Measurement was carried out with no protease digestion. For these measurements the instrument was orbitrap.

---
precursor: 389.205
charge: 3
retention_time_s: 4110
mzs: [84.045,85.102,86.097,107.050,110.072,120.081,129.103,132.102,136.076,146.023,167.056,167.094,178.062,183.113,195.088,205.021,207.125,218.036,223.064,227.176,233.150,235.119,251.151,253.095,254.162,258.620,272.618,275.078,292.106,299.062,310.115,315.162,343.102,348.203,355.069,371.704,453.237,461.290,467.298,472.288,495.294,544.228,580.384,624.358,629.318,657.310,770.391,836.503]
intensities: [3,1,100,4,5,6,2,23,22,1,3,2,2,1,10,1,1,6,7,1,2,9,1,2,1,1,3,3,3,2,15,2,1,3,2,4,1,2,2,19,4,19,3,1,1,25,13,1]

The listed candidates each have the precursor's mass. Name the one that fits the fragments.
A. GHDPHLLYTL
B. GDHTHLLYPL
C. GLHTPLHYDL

A

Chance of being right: 0.99
What each peak is: 86.10 immonium L/I, 110.07 immonium H, 132.10 y1, 136.08 immonium Y, 167.09 a2, 195.09 b2, 207.13 int. PH-CO, 227.18 int. LL, 233.15 y2, 235.12 int. PH, 251.15 int. HL, 253.10 int. HD, 272.62 b5 2+, 292.11 b3-H2O, 310.12 b3, 348.20 int. PHL, 461.29 int. PHLL, 544.23 b5, 629.32 a6, 657.31 b6, 770.39 b7